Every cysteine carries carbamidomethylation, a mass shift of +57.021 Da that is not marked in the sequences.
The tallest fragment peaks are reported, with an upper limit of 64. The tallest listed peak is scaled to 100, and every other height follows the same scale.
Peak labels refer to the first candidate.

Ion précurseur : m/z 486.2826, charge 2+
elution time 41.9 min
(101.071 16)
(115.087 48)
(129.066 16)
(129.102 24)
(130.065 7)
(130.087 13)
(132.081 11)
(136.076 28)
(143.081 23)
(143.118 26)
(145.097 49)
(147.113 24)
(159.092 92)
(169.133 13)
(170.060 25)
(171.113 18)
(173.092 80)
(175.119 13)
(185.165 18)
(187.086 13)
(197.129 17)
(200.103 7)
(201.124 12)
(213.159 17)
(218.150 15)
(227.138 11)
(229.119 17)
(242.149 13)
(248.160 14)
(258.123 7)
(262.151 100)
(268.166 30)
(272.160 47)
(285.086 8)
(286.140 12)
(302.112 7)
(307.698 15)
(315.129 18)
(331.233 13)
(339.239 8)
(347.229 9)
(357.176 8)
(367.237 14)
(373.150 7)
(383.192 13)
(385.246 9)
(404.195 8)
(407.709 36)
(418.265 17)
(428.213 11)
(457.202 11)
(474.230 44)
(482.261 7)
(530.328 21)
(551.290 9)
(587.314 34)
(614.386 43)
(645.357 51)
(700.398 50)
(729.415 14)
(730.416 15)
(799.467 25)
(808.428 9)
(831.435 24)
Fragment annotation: 262.151 y2, 173.092 b2, 700.398 y6, 145.097 a2, 272.160 b3, 474.230 y4, 587.314 y5, 799.467 y7, 367.237 b4-H2O, 175.119 y1, 457.202 y4-NH3, 385.246 b4
Assignment: TAVLLPDSR (prob. 99%)
Protein's organism: Chlamydomonas reinhardtii
Order not shown by the fragments: T1-A2, P6-D7
Looks chimeric with: AGLDPVAVTK/2 at m/z 485.78, with 129.066 b2, 147.113 y1, 242.149 b3, 248.160 y2, 347.229 y3, 357.176 b4, 418.265 y4, 614.386 y6, 729.415 y7

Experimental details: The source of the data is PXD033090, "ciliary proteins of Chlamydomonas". In terms of species, the sample is from Chlamydomonas reinhardtii. Sample conditions: strain: 21gr (CC-1690, mt+); genotype: wild type; material: cilia. Protein cleavage by trypsin. These are HCD spectra acquired on Q Exactive HF.